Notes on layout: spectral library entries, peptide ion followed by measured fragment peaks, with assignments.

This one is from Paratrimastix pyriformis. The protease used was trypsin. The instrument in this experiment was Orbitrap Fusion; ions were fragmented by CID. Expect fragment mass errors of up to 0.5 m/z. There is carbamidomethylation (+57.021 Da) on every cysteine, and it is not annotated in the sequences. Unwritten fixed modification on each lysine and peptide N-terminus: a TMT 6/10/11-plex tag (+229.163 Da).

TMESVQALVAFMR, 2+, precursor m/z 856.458
• (303.34 12.5) (a1)
• (331.31 22.4) (b1)
• (436.26 14.8) (y3-NH3)
• (453.20 21.4) (y3)
• (462.18 24.1) (b2)
• (488.72 45.9)
• (524.15 31.0) (y4)
• (544.25 12.8)
• (545.20 30.4)
• (563.35 14.4) (a3)
• (591.26 70.4) (b3)
• (594.75 17.7)
• (623.25 26.6) (y5)
• (660.31 12.8) (b4-H2O)
• (678.30 47.8) (b4)
• (736.30 22.0) (y6)
• (749.41 14.6) (a5)
• (759.45 15.5) (b5-H2O)
• (777.42 44.7) (b5)
• (807.43 42.4) (y7)
• (834.48 36.9)
• (847.53 90.9) (parent-H2O(2+))
• (905.43 42.9) (b6)
• (935.51 57.8) (y8)
• (976.64 85.9) (b7)
• (1034.57 32.9) (y9)
• (1089.77 65.9) (b8)
• (1121.76 100.0) (y10)
• (1188.68 60.4) (b9)
• (1250.73 44.2) (y11)
• (1259.77 28.8) (b10)
• (1381.81 60.9) (y12)
• (1406.74 16.6) (b11)
• (1482.74 33.0)
• (1537.70 13.1) (b12)
• (1553.88 23.9)
• (1554.81 33.1)
• (1555.77 23.3)
• (1556.81 66.4)
• (1557.86 36.2)
Probability: 0.99

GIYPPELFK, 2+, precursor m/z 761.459
• (230.19 7.1)
• (287.18 8.2) (b1)
• (372.31 13.0) (a2)
• (376.37 11.4) (y1)
• (400.31 34.0) (b2)
• (480.27 11.0) (y6(2+))
• (523.33 9.1) (y2)
• (534.37 4.5)
• (535.38 18.1) (a3)
• (562.34 4.4)
• (563.25 65.1) (b3)
• (564.28 8.0) (b3 13C)
• (636.52 18.1) (y3)
• (637.50 6.9) (y3 13C)
• (649.36 11.8)
• (650.47 5.3)
• (682.98 7.5)
• (689.20 4.6)
• (717.06 35.8)
• (722.70 9.3)
• (729.45 85.4) (a5)
• (734.47 4.7)
• (749.60 5.9)
• (752.31 19.3) (parent-H2O(2+))
• (798.42 15.6)
• (799.28 5.7)
• (856.10 7.4)
• (862.45 11.7) (y5)
• (886.50 10.9) (b6)
• (959.61 100.0) (y6)
• (960.92 8.2)
• (999.66 4.9) (b7)
• (1122.74 25.0) (y7)
• (1146.74 7.9) (b8)
• (1292.89 6.9)
• (1363.81 6.0)
• (1364.84 10.4)
• (1365.92 8.1)
• (1366.97 5.7)
• (1367.89 4.5)
Probability: 0.99

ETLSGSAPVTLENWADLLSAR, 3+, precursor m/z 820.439
• (333.29 42.7) (y3)
• (446.24 16.1) (y4)
• (486.81 9.3)
• (559.35 8.0) (y5)
• (573.33 8.5) (b3)
• (587.01 8.8) (b10(2+))
• (634.62 31.1) (b11-H2O(2+))
• (643.46 7.3) (b11(2+))
• (674.34 22.7) (y6)
• (698.79 7.3) (b12-H2O(2+))
• (708.10 18.3) (b12(2+))
• (745.33 23.1) (y7)
• (746.24 8.9) (y7 13C)
• (780.98 16.2)
• (784.87 8.8)
• (793.20 25.0) (y14(2+))
• (804.35 7.4) (b6)
• (809.22 62.9)
• (858.19 59.7) (b14(2+))
• (875.44 48.8) (b7)
• (876.62 25.5) (b7 13C)
• (893.61 17.4) (b15(2+))
• (894.30 8.6)
• (931.36 8.9) (y8)
• (942.64 8.2)
• (951.34 8.9) (b16(2+))
• (999.11 8.3)
• (1007.40 21.4) (b17(2+))
• (1008.15 44.9)
• (1045.53 13.8) (y9)
• (1046.56 11.9)
• (1055.74 9.6)
• (1064.51 100.0) (b18(2+))
• (1071.61 10.9) (b9)
• (1072.54 8.7) (b9 13C)
• (1107.57 7.3) (b19(2+))
• (1108.26 19.2)
• (1134.45 7.7)
• (1174.65 14.5) (y10)
• (1175.83 15.0)
Probability: 0.99

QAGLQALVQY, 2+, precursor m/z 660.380
• (228.16 5.9)
• (247.23 2.5)
• (292.12 18.9) (y2-H2O)
• (293.04 11.2)
• (310.16 27.4) (y2)
• (376.25 5.0)
• (392.19 2.8) (y3-NH3)
• (399.73 13.6)
• (409.19 14.7) (y3)
• (456.22 50.5)
• (457.10 3.1)
• (504.93 2.3)
• (505.74 100.0)
• (506.46 5.6)
• (522.29 3.9) (y4)
• (539.18 3.5)
• (569.75 12.8)
• (577.97 3.4)
• (593.29 4.7) (y5)
• (594.61 2.1)
• (599.38 3.6) (b4)
• (627.04 6.6)
• (627.78 16.1)
• (628.79 2.2)
• (642.53 2.3)
• (643.81 2.4)
• (647.74 2.3)
• (648.70 5.0)
• (651.30 18.0) (parent-H2O(2+))
• (654.43 2.6)
• (721.12 2.8)
• (725.33 9.1)
• (726.48 3.9)
• (727.51 7.9) (b5)
• (731.34 2.5)
• (798.47 13.9) (b6)
• (799.76 2.3)
• (802.21 4.6)
• (911.63 39.0) (b7)
• (1010.72 84.2) (b8)
Probability: 0.99

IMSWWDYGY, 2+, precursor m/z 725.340
• (239.20 11.3) (y2)
• (276.32 4.1)
• (302.14 2.8)
• (375.25 4.2)
• (402.20 13.3) (y3)
• (474.30 8.3) (b2)
• (517.23 10.4) (y4)
• (524.74 8.4)
• (561.23 4.8) (b3)
• (579.06 4.8)
• (592.26 7.4)
• (606.23 53.7)
• (607.45 4.6)
• (620.66 6.7)
• (622.70 4.9)
• (625.72 7.1)
• (634.75 100.0)
• (651.55 5.7)
• (678.26 4.8)
• (685.24 3.7) (y5-H2O)
• (698.10 3.8)
• (700.10 5.8)
• (702.18 4.0)
• (703.32 10.0) (y5)
• (705.15 2.8)
• (707.59 5.2)
• (708.36 5.0)
• (713.71 5.5)
• (716.31 18.8) (parent-H2O(2+))
• (733.33 4.3)
• (747.44 18.8) (b4)
• (761.45 2.8)
• (889.25 3.0) (y6)
• (933.48 23.4) (b5)
• (934.52 3.3) (b5 13C)
• (1048.63 54.3) (b6)
• (1157.68 10.7)
• (1211.58 23.8) (b7)
• (1212.35 3.0)
• (1268.64 11.6) (b8)
Probability: 0.99